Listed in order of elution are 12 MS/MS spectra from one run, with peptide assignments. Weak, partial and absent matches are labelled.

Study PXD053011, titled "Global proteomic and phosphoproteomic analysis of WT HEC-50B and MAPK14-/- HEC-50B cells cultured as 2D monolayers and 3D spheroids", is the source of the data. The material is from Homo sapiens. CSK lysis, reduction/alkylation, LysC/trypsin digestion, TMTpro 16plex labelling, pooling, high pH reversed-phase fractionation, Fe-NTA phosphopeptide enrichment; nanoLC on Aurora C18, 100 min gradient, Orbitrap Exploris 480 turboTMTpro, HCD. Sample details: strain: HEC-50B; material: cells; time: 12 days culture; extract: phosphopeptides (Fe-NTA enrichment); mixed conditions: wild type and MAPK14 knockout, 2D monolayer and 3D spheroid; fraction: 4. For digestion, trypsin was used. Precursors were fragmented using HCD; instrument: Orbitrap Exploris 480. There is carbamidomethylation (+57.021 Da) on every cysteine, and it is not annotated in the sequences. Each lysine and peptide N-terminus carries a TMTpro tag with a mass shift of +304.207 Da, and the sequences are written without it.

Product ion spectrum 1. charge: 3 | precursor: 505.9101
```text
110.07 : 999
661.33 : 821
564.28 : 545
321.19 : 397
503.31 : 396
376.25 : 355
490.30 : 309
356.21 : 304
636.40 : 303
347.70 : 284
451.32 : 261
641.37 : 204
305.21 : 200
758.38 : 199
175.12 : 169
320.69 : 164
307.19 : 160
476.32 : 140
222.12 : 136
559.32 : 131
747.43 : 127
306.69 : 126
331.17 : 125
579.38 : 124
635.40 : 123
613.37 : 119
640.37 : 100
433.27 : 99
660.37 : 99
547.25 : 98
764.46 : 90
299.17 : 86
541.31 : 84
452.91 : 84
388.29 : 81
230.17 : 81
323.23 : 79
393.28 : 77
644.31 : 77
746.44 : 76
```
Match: ANS[Phospho]TPPPYER, low; else ANST[Phospho]PPPYER, very low
The doubt is over which residue is modified.
Matched peaks (best match): 175.12 y(1)+ +R, 564.28 y(4)+ +PYE, 661.33 y(5)+ +P, 331.17 y(5)++, 758.38 y(6)+ +P, 376.25 b(1)+ +A, 490.30 b(2)+ +N, 547.25 y(4)-NH3+, 644.31 y(5)-NH3+, 559.32 b(3)-H3PO4+, 660.37 b(4)-H3PO4+, 305.21 tag ion

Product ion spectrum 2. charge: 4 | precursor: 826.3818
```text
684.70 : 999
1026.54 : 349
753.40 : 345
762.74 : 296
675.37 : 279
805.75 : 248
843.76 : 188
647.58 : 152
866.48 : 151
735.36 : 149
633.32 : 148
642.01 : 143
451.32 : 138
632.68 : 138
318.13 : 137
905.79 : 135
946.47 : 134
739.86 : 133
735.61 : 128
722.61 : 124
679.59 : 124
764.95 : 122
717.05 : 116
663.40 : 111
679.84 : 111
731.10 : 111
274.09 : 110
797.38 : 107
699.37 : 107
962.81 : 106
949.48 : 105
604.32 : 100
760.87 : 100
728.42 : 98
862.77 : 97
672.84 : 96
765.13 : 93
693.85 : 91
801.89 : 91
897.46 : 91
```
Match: unassigned

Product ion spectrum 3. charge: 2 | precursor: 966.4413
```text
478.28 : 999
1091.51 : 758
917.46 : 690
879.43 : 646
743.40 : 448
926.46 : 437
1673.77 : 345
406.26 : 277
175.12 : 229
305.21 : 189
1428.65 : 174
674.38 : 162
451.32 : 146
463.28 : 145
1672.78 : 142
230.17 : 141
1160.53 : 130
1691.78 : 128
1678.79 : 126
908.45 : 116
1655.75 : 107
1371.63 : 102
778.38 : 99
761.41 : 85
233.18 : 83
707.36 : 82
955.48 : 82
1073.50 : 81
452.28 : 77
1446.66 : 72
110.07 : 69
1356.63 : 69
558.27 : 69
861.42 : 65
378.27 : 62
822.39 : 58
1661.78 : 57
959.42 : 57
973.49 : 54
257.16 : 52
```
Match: TGPNS[Phospho]PDTANDGFVR, high
Mass error: -3.4 ppm
Matched peaks: 175.12 y(1)+ +R, 478.28 y(4)+ +GFV, 778.38 y(7)+ +AND, 879.43 y(8)+ +T, 1091.51 y(10)+ +PD, 406.26 b(1)+ +T, 463.28 b(2)+ +G, 674.38 b(4)+ +PN, 257.16 y(2)-NH3+, 861.42 y(8)-H2O+, 1073.50 y(10)-H2O+, 1160.53 y(11)-H3PO4+, 1371.63 y(13)-H3PO4+, 1428.65 y(14)-H3PO4+, 743.40 b(5)-H3PO4+, 955.48 b(7)-H3PO4+, 1356.63 b(11)-H3PO4+, 378.27 a(1)+, 917.46 precursor-H3PO4++, 305.21 tag ion

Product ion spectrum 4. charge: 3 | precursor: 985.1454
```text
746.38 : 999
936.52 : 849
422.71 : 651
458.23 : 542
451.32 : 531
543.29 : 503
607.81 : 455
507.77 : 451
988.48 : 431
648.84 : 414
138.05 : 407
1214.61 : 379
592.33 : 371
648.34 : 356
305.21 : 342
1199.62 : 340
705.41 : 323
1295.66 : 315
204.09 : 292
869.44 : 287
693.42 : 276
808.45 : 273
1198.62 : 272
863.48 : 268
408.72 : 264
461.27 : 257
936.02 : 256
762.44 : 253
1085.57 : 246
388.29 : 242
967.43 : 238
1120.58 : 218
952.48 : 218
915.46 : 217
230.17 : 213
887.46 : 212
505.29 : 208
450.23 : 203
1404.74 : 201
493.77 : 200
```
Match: EASLGTQEQNQS[Phospho]PPLGNAPQASTSR at M+1, high
Matched peaks: 450.23 y(4)+, 746.38 y(7)+ +PQA, 988.48 y(10)+ +GNA, 1198.62 y(12)+ +PL, 1295.66 y(13)+ +P, 648.34 y(13)++, 505.29 b(2)+ +EA, 592.33 b(3)+ +S, 705.41 b(4)+ +L, 762.44 b(5)+ +G, 863.48 b(6)+ +T, 1120.58 b(8)+ +QE, 305.21 tag ion, 648.84 y(13)++ isotope, 1199.62 y(12)+ isotope

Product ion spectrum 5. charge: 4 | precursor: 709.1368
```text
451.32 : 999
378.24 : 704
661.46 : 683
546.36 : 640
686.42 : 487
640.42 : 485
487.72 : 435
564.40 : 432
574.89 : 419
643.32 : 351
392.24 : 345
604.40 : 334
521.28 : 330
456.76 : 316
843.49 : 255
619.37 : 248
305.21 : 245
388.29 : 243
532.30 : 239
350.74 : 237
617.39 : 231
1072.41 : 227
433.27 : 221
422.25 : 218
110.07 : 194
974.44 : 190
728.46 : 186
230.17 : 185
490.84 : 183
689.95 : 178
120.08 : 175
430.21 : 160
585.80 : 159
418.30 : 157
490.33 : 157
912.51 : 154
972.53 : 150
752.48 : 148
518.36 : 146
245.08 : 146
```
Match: AGLAS[Phospho]PEEEDAVGKEPLK at M+1, very high
Matched peaks: 451.32 y(1)+ +K, 564.40 y(2)+ +L, 661.46 y(3)+ +P, 640.42 y(6)++ +GKE, 689.95 y(7)++ +V, 433.27 b(2)+ +AG, 546.36 b(3)+ +L, 617.39 b(4)+ +A, 686.42 b(5)-H3PO4+, 912.51 b(7)-H3PO4+, 518.36 a(3)+, 619.37 internal GKE, 305.21 tag ion

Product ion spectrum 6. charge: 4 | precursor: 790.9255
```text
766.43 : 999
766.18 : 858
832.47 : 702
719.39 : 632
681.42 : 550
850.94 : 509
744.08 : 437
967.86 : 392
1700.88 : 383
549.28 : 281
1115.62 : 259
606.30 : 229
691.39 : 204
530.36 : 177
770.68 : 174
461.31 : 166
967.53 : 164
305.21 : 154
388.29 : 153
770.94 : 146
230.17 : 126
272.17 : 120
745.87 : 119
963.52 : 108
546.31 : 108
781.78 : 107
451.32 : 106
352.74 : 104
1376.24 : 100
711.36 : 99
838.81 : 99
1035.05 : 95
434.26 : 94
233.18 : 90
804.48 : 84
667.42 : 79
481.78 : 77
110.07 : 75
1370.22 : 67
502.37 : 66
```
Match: EDGLLPKPLS[Phospho]SGGEEEEKPR at M+1, high; else EDGLLPKPLSS[Phospho]GGEEEEKPR at M+1, very low
The doubt is over which residue is modified.
Matched peaks (best match): 272.17 y(2)+ +PR, 352.74 y(3)++ +K, 481.78 y(5)++ +EE, 546.31 y(6)++ +E, 711.36 y(10)++, 434.26 b(1)+ +E, 549.28 b(2)+ +D, 606.30 b(3)+ +G, 719.39 b(4)+ +L, 832.47 b(5)+ +L, 681.42 b(7)++ +PK, 1035.05 b(14)++, 745.87 y(11)-H3PO4++, 1700.88 y(13)-H3PO4+, 850.94 y(13)-H3PO4++, 1115.62 y(15)-H3PO4++, 691.39 a(4)+, 804.48 a(5)+, 766.18 precursor-H3PO4++++, 502.37 internal PK-CO, 530.36 internal PK, 305.21 tag ion, 766.43 precursor-H3PO4++++ isotope

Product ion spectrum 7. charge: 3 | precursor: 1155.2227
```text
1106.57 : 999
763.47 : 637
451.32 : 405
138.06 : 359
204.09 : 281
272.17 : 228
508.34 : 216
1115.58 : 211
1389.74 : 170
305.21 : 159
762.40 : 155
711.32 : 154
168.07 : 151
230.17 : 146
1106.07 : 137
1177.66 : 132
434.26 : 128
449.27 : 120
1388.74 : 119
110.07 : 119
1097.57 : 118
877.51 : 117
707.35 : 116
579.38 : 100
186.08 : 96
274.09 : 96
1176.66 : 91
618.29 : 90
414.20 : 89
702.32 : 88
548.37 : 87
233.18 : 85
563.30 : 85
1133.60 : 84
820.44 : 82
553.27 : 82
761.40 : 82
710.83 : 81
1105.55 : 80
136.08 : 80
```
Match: EEGSLS[Phospho]DTEADAVSGQLPDPTTNPSAGK at M+2, high; else EEGSLSDT[Phospho]EADAVSGQLPDPTTNPSAGK at M+2, very low
The doubt is over which residue is modified.
Matched peaks (best match): 451.32 y(1)+ +K, 508.34 y(2)+ +G, 579.38 y(3)+ +A, 763.47 y(5)+ +PS, 877.51 y(6)+ +N, 1176.66 y(9)+ +PTT, 1388.74 y(11)+ +PD, 434.26 b(1)+ +E, 563.30 b(2)+ +E, 707.35 b(4)+ +GS, 820.44 b(5)+ +L, 414.20 internal PTTN, 305.21 tag ion, 1177.66 y(9)+ isotope, 1389.74 y(11)+ isotope

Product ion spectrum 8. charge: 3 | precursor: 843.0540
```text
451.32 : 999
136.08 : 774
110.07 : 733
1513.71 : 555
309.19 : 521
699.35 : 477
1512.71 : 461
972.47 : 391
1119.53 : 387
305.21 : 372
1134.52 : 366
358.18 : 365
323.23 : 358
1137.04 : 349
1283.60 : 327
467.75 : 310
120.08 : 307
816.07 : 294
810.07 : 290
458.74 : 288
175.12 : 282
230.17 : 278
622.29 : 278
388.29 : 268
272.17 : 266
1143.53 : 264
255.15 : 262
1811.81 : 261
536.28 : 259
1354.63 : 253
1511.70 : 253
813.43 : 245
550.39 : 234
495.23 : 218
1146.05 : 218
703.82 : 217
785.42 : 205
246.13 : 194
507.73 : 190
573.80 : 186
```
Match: SRS[Phospho]PSDSAAYFCIYTYPR at M+2, high; else S[Phospho]RSPSDSAAYFCIYTYPR at M+2, very low
The doubt is over which residue is modified.
Matched peaks (best match): 175.12 y(1)+ +R, 272.17 y(2)+ +P, 536.28 y(4)+ +TY, 699.35 y(5)+ +Y, 972.47 y(7)+ +CI, 1119.53 y(8)+ +F, 1511.70 y(12)+, 358.18 b(3)++ +SRS[Phospho], 507.73 b(6)++ +PSD, 622.29 b(9)++ +SAA, 703.82 b(10)++ +Y, 255.15 y(2)-NH3+, 309.19 b(3)-H3PO4++, 458.74 b(6)-H3PO4++, 120.08 immonium F, 136.08 immonium Y, 305.21 tag ion, 1512.71 y(12)+ isotope, 1513.71 y(12)+ 2nd isotope

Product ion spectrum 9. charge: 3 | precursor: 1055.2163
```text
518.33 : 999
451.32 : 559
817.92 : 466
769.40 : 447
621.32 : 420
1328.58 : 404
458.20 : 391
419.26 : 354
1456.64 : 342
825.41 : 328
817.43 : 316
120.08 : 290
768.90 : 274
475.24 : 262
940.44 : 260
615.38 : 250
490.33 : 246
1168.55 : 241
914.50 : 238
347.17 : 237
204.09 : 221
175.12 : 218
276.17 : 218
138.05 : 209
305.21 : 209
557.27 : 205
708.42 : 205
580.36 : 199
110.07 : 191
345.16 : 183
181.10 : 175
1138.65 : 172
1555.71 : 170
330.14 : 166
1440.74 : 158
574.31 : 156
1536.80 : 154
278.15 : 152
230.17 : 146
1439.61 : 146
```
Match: NVPPPSIEPLT[Phospho]PPPQYDEVQEK at M+1, moderate; else NVPPPS[Phospho]IEPLTPPPQYDEVQEK at M+1, very low
The doubt is over which residue is modified.
Matched peaks (best match): 451.32 y(1)+ +K, 580.36 y(2)+ +E, 708.42 y(3)+ +Q, 1536.80 y(10)+, 768.90 y(10)++, 817.43 y(11)++ +P, 419.26 b(1)+ +N, 518.33 b(2)+ +V, 615.38 b(3)+ +P, 1138.65 b(8)+, 490.33 a(2)+, 621.32 internal PPPSIE, 305.21 tag ion, 769.40 y(10)++ isotope, 817.92 y(11)++ isotope

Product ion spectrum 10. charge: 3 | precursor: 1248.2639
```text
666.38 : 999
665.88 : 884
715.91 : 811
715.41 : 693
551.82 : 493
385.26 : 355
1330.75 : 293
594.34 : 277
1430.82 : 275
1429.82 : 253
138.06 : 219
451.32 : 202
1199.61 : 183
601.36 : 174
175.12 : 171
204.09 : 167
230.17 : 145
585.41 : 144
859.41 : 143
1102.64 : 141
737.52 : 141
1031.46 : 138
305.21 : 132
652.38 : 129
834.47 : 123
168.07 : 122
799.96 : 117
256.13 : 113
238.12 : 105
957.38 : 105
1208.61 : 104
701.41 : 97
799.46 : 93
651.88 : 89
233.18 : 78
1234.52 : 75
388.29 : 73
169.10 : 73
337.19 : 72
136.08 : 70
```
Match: KYSDVEVPASVTGYSFASDGDSGTCS[Phospho]PLR at M+2, moderate; else KYSDVEVPASVTGYSFASDGDS[Phospho]GTCSPLR at M+2, very low; else KYSDVEVPASVTGYSFASDGDSGT[Phospho]CSPLR at M+2, very low
The doubt is over which residue is modified.
Matched peaks (best match): 175.12 y(1)+ +R, 385.26 y(3)+ +PL, 957.38 y(8)+, 737.52 b(1)+ +K, 1102.64 b(4)+ +YSD, 551.82 b(4)++, 601.36 b(5)++ +V, 1330.75 b(6)+ +E, 665.88 b(6)++, 1429.82 b(7)+ +V, 715.41 b(7)++, 799.46 b(9)++ +PA, 859.41 y(8)-H3PO4+, 1031.46 y(10)-H3PO4+, 169.10 internal PA, 238.12 internal PAS-H2O, 256.13 internal PAS, 136.08 immonium Y, 305.21 tag ion, 666.38 b(6)++ isotope, 715.91 b(7)++ isotope, 799.96 b(9)++ isotope, 1430.82 b(7)+ isotope

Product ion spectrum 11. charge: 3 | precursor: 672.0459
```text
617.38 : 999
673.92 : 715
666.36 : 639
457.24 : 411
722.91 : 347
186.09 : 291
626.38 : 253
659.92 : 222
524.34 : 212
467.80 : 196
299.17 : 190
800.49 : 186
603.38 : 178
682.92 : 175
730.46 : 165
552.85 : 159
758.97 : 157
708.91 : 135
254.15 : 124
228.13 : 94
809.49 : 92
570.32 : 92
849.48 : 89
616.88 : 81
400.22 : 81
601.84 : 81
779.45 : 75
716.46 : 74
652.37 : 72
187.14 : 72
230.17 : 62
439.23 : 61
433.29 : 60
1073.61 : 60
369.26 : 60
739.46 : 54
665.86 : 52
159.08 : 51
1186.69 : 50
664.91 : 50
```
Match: KQS[Phospho]TTEAQK at M+1, very low
Matched peaks: 779.45 y(4)+, 369.26 b(1)++ +K, 433.29 b(2)++ +Q, 467.80 b(3)-H3PO4++

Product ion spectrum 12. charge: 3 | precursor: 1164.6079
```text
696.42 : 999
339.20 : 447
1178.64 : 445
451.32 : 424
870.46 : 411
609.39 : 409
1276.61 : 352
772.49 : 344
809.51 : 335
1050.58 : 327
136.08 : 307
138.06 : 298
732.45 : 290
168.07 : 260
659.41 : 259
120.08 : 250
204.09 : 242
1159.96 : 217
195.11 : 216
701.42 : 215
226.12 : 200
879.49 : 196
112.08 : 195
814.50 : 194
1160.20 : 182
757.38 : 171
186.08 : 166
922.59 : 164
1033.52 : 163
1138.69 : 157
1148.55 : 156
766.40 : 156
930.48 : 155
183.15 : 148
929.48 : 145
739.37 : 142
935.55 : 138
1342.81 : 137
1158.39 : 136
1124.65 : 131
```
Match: S[Phospho]ATLLYDQPLQVFTGSSSSSDLISGTK at M+1, low; else SAT[Phospho]LLYDQPLQVFTGSSSSSDLISGTK at M+1, very low
The doubt is over which residue is modified.
Matched peaks (best match): 451.32 y(1)+ +K, 609.39 y(3)+ +GT, 696.42 y(4)+ +S, 809.51 y(5)+ +I, 922.59 y(6)+ +L, 1124.65 y(8)+ +SD, 757.38 b(4)+, 870.46 b(5)+ +L, 1033.52 b(6)+ +Y, 1148.55 b(7)+ +D, 1276.61 b(8)+ +Q, 930.48 y(16)-NH3++, 659.41 b(4)-H3PO4+, 739.37 b(4)-H2O+, 772.49 b(5)-H3PO4+, 935.55 b(6)-H3PO4+, 1050.58 b(7)-H3PO4+, 1178.64 b(8)-H3PO4+, 226.12 internal QP, 339.20 internal QPL, 120.08 immonium F, 136.08 immonium Y